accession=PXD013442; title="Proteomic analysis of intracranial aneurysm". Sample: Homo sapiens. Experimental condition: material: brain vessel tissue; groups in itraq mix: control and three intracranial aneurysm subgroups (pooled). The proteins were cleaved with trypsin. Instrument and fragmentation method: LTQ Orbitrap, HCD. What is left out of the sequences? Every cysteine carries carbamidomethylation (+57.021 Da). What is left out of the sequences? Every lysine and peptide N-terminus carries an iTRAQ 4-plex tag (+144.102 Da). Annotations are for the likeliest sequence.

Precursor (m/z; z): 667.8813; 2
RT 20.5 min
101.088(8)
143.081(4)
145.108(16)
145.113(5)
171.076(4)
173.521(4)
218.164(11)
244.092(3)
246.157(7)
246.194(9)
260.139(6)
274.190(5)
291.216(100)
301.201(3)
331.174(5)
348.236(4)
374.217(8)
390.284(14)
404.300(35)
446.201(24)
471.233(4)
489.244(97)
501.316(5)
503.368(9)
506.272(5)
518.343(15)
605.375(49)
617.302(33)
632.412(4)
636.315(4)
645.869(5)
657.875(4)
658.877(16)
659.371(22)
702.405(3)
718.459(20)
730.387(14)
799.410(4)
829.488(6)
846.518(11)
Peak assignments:
m/z 291.216: y1
m/z 404.300: y2
m/z 518.343: y3
m/z 605.375: y4
m/z 718.459: y5
m/z 846.518: y6
m/z 246.157: b1
m/z 374.217: b2
m/z 489.244: b3
m/z 617.302: b4
m/z 730.387: b5
m/z 274.190: y1-NH3
m/z 501.316: y3-NH3
m/z 829.488: y6-NH3
m/z 471.233: b3-H2O
m/z 799.410: b6-H2O
m/z 218.164: a1
m/z 658.877: precursor-H2O++
m/z 659.371: precursor-NH3++
m/z 244.092: int(QD)
m/z 145.108: whole tag
Best match: TQDQISNIK
Conf.: 0.99
Mods: only the fixed ones | Molecular formula: C51[13C]6H99N15[15N]2O19 | Calculated monoisotopic mass: 1333.7445 Da | Precursor mass error: +2.6 ppm | Intensity explained: 79% | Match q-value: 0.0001 | Protein match: LIM and SH3 domain protein 1 (LASP1, Q14847) | Location: 113-121 | Observed mass: 1333.748 Da | Order taken from the database: none